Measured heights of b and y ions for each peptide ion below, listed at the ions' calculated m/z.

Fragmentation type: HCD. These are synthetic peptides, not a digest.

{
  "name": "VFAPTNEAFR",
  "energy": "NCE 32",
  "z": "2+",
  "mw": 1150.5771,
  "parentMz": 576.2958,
  "Mz": [175.119,247.144,318.181,322.187,393.224,417.709,453.227,522.267,636.310,737.358,834.410,905.448,1052.516],
  "int": [40,590,80,20,70,620,110,50,160,240,1000,600,80],
  "label": ["y1","b2","b3","y2","y3","y7^2+","y8^2+","y4","y5","y6","y7","y8","y9"]
}

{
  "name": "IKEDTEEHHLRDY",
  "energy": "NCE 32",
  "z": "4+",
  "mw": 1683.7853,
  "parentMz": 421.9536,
  "Mz": [182.081,242.186,243.632,297.108,352.180,371.229,400.520,420.709,453.209,485.230,486.256,501.911,524.574,549.752,566.293,587.304,600.276,657.789,703.352,722.310,840.411,969.454],
  "int": [870,100,80,100,800,40,30,900,360,500,150,40,830,420,930,50,380,350,1000,450,150,50],
  "label": ["y1","b2","b4^2+","y2","y5^2+","b3","y9^3+","y6^2+","y3","y7^2+","b4","b12^3+","y12^3+","y8^2+","y4","b5","y9^2+","y10^2+","y5","y11^2+","y6","y7"]
}

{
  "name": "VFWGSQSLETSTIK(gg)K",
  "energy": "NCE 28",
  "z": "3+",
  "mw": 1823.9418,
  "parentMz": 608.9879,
  "Mz": [147.113,247.144,389.251,396.235,433.223,490.245,502.335,577.277,603.382,668.359,690.414,696.870,705.336,789.910,791.462,863.444,905.452,920.505,1033.589,1120.621,1392.733],
  "int": [210,360,330,70,70,30,180,40,280,100,340,190,60,1000,560,160,40,410,160,190,30],
  "label": ["y1","b2","y2","y6^2+","b3","b4","y3","b5","y4","y11^2+","y5","y12^2+","b6","y13^2+","y6","y14^2+","b8","y7","y8","y9","y12"]
}

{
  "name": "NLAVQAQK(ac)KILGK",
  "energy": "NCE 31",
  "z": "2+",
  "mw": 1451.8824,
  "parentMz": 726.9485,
  "Mz": [147.113,204.134,228.134,299.171,317.218,398.240,430.302,512.301,526.298,528.332,558.397,568.843,577.866,597.336,613.385,669.927,725.394,728.503,856.561,895.500,927.599,1023.595,1055.657,1136.679,1154.726,1225.763,1249.763,1306.784],
  "int": [90,400,930,1000,300,200,130,60,40,120,140,10,220,80,410,120,60,140,170,100,540,60,640,190,510,390,130,20],
  "label": ["y1","y2","b2","b3","y3","b4","y4","b9^2+","b5","y9^2+","y5","b10^2+","y10^2+","b6","y11^2+","y12^2+","b7","y6","y7","b8","y8","b9","y9","b10","y10","y11","b11","b12"]
}

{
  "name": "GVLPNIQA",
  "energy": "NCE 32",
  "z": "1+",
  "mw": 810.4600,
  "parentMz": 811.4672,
  "Mz": [157.097,218.114,270.181,331.198,481.277,542.293,594.361,655.377],
  "int": [40,140,90,190,170,1000,150,130],
  "label": ["b2","y2","b3","y3","b5","y5","b6","y6"]
}

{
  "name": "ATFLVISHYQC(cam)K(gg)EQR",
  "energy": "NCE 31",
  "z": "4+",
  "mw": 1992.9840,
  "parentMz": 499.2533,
  "Mz": [173.092,175.119,303.178,320.160,417.698,432.220,481.727,488.233,521.256,521.598,558.951,563.259,631.788,674.358,675.304,731.846,781.381,781.893,834.389,837.923,962.447,1125.511,1262.569,1349.602],
  "int": [220,60,120,30,20,90,10,30,80,50,10,30,270,40,590,720,1000,810,100,340,100,110,20,20],
  "label": ["b2","y1","y2","b3","y5^2+","y3","y6^2+","y10^3+","y11^3+","b12^3+","y12^3+","y7^2+","y8^2+","y4","y9^2+","y10^2+","y11^2+","b12^2+","y5","y12^2+","y6","y7","y8","y9"]
}

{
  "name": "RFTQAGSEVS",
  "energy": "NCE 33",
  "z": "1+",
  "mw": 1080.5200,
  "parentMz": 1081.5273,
  "Mz": [304.177,405.224,533.283,604.320,661.342,748.374,877.416,976.485],
  "int": [100,100,110,70,70,90,1000,520],
  "label": ["b2","b3","b4","b5","b6","b7","b8","b9"]
}

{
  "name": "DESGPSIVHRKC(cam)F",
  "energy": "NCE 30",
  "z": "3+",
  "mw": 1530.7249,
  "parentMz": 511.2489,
  "Mz": [245.077,326.117,332.109,374.190,423.724,454.212,480.266,523.782,572.308,600.819,610.313,644.335,708.856,747.372,846.440,959.524,1046.556],
  "int": [260,30,20,20,40,10,30,50,240,330,40,1000,10,90,90,20,20],
  "label": ["b2","y2","b3","y5^2+","y6^2+","y3","y7^2+","y8^2+","y9^2+","y10^2+","y4","y11^2+","y12^2+","y5","y6","y7","y8"]
}

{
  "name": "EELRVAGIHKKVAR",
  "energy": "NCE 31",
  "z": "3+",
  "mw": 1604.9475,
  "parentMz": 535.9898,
  "Mz": [175.119,246.156,259.092,301.211,345.224,369.740,426.282,454.793,473.319,490.312,503.277,528.278,539.846,567.325,601.414,631.372,674.438,680.907,698.383,716.425,738.473,738.960,755.405,868.489,1005.548],
  "int": [210,50,30,150,240,590,50,40,1000,80,290,30,110,750,900,100,40,40,20,80,110,20,170,640,160],
  "label": ["y1","y2","b2","y5^2+","y3","y6^2+","y7^2+","y8^2+","y4","y9^2+","b9^2+","b4","y10^2+","b10^2+","y5","b11^2+","y12^2+","b12^2+","b6","b13^2+","y6","y13^2+","b7","b8","b9"]
}